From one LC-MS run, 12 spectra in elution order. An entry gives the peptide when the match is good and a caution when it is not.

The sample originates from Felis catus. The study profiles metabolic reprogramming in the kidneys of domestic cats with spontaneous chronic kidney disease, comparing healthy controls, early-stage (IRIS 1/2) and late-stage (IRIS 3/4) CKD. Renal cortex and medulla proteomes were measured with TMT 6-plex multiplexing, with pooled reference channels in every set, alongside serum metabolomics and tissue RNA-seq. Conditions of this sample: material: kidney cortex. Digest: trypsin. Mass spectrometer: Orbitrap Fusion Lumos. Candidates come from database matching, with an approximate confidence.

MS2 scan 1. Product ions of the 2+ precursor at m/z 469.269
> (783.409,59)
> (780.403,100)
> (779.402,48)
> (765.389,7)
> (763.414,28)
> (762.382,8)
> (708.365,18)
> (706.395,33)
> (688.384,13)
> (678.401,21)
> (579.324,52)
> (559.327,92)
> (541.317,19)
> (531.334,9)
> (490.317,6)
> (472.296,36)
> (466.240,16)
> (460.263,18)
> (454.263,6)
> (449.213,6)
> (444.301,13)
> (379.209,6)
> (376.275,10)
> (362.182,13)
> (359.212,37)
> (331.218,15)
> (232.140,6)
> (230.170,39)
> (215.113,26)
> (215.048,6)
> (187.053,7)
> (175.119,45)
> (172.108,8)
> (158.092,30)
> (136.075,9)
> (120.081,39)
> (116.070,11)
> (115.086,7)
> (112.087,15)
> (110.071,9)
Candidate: unassigned

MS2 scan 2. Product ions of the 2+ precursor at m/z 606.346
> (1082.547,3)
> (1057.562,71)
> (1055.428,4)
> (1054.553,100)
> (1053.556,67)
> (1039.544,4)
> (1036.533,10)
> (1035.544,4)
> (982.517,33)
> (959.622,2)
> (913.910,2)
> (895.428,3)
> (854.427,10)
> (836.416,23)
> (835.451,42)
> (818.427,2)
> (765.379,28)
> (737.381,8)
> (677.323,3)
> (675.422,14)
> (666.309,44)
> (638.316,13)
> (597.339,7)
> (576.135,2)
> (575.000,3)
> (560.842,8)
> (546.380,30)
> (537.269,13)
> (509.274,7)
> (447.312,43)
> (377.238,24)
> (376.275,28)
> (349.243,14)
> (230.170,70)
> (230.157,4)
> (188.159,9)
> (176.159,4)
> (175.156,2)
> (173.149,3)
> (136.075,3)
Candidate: [TMT6plex]-FPSM[Oxidation]GAK[TMT6plex] [30%]
Peak identities: y1 +K[TMT6plex] at 376.275; y2 +A at 447.312; y6 at 835.451; b1 +[TMT6plex]-F at 377.238; b5 at 765.379; b6 +A at 836.416; y6-NH3 at 818.427; a1 at 349.243; a5 at 737.381; p-H2O²⁺ at 597.339; intact tag at 230.170

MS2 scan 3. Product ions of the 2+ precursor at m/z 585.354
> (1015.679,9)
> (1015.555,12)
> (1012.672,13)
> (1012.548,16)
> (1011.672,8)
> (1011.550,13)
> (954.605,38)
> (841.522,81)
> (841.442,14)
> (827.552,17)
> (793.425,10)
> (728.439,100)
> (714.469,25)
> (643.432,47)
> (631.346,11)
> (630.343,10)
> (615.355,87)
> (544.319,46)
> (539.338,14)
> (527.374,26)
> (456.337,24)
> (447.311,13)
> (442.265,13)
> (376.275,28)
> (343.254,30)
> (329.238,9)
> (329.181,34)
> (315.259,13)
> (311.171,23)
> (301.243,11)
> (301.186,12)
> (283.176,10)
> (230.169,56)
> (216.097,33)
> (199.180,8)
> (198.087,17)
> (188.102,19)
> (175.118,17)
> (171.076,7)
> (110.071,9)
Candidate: not identified

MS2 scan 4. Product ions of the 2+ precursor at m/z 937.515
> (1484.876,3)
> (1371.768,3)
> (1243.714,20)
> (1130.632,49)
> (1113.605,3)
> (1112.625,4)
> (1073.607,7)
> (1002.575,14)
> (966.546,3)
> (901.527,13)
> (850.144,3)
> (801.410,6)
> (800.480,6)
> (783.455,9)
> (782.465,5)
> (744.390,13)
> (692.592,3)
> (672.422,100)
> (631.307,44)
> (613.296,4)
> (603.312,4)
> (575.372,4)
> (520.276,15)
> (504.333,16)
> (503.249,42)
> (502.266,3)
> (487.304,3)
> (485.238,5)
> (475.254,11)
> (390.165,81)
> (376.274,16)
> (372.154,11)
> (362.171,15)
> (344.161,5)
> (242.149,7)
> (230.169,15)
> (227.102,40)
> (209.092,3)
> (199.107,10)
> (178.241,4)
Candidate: [TMT6plex]-C[Carbamidomethyl]PGLSGRLGRSESLR [35%]; alternatively [TMT6plex]-C[Carbamidomethyl]PGSLGRLGRSESLR [10%]
Peak identities (best match): y9 at 1073.607; y10 +G at 1130.632; b5 at 744.390; b6 +G at 801.410; y10-H2O at 1112.625; y10-NH3 at 1113.605; intact tag at 230.169

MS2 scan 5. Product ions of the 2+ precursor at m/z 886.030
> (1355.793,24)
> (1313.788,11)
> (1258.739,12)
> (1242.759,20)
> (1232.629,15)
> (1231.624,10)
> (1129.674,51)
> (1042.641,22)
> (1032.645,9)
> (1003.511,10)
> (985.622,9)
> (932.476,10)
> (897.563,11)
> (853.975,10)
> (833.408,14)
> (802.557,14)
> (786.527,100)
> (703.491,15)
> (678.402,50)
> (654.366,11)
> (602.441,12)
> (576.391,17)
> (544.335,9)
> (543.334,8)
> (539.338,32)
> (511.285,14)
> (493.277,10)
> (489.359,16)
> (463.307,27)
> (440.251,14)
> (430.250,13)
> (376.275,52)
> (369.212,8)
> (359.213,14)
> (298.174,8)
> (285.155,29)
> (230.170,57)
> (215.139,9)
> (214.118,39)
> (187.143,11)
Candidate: no confident match

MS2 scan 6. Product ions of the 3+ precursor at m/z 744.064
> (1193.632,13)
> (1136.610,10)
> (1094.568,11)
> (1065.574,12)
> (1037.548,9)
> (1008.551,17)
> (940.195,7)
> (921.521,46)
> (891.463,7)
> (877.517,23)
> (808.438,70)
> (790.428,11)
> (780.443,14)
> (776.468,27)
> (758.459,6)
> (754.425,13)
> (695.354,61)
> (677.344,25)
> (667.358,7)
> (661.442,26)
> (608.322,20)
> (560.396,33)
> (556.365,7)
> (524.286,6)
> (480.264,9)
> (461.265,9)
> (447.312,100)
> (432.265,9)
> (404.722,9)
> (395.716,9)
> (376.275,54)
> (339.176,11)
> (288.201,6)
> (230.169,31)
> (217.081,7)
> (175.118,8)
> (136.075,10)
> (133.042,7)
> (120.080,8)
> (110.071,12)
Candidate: none found

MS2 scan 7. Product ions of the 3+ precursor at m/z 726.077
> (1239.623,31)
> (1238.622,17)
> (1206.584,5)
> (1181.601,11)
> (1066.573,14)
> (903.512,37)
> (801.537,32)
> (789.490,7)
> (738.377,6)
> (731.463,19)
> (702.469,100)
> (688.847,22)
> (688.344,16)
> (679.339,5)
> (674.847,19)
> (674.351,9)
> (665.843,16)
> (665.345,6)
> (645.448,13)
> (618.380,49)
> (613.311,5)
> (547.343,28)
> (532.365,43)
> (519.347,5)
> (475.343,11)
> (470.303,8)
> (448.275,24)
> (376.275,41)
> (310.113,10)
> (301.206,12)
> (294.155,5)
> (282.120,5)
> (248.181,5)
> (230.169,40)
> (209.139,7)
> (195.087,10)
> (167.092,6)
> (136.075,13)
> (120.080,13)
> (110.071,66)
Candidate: unknown

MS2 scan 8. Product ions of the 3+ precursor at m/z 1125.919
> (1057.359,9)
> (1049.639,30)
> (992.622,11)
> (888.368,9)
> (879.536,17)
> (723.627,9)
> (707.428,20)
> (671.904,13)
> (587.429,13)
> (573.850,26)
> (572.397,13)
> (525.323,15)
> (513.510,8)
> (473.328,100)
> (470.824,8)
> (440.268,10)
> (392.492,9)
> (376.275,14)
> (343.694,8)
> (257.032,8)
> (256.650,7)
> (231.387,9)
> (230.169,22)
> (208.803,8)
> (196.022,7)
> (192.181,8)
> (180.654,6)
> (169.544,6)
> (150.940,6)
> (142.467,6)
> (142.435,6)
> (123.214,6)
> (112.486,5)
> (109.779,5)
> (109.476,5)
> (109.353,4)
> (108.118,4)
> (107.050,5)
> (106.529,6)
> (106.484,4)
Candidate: no peptide assigned

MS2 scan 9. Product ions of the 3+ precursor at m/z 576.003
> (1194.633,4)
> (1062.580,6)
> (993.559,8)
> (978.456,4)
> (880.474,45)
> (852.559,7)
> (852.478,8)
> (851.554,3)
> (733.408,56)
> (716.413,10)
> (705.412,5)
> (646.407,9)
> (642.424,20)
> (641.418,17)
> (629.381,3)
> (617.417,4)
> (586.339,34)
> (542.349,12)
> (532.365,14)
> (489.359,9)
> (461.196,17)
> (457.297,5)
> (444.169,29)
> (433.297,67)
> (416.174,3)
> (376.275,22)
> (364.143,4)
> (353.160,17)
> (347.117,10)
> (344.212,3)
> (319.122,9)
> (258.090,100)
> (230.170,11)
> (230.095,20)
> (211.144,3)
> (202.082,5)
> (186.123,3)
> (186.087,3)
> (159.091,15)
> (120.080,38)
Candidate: [TMT6plex]-AGK[TMT6plex]MM[Oxidation]QATGK[TMT6plex] [35%]; alternatively [TMT6plex]-AGK[TMT6plex]M[Oxidation]MQATGK[TMT6plex] [20%]
Peak identities (best match): y1 +K[TMT6plex] at 376.275; y2 +G at 433.297; y6 at 880.474; b5 at 993.559; y5-NH3 at 716.413; intact tag at 230.170

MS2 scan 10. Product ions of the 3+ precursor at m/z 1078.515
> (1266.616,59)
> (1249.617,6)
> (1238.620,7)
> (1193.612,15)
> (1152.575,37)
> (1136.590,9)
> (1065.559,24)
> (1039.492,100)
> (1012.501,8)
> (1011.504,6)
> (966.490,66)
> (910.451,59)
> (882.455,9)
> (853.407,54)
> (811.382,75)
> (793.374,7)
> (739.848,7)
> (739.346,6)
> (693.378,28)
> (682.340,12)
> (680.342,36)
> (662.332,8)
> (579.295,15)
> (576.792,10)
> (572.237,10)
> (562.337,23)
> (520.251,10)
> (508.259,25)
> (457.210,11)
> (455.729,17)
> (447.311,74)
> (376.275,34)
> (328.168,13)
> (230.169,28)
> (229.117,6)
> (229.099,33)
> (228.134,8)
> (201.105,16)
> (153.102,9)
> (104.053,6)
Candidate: no confident match
Several fragments fit a peptide of similar m/z: [TMT6plex]-YDATMVEINPMVEDSDGAVLC[Carbamidomethyl]MDAK[TMT6plex] (3+, m/z 1078.18): y1 at 376.275; y2 at 447.311; b2 at 508.259; y3 at 562.337; b3 at 579.295; b4 at 680.342; y4 at 693.378; b5 at 811.382; y5 at 853.407; b6 at 910.451; y6 at 966.490; b7 at 1039.492; y7 at 1065.559; b8 at 1152.575; b9 at 1266.616

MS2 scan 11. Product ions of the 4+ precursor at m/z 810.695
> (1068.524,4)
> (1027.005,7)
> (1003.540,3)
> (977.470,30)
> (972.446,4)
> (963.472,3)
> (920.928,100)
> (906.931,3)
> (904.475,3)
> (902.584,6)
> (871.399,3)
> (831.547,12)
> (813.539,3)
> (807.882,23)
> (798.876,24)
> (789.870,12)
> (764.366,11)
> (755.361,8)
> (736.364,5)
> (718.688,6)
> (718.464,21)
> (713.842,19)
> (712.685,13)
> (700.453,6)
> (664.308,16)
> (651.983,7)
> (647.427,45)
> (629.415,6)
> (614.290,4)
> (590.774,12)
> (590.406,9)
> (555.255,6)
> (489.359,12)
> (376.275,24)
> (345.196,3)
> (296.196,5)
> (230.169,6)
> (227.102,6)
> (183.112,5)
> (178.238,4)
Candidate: no reliable match

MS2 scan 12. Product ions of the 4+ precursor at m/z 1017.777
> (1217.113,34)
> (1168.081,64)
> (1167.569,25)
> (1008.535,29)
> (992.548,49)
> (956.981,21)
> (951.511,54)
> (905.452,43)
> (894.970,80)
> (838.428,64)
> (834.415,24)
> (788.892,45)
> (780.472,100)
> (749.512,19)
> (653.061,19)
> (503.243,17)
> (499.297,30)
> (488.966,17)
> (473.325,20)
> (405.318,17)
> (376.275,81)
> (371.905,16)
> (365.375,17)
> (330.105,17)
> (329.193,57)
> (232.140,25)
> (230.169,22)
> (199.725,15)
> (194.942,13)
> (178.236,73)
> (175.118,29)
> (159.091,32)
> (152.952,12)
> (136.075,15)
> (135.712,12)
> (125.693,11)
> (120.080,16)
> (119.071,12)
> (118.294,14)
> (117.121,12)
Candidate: no reliable match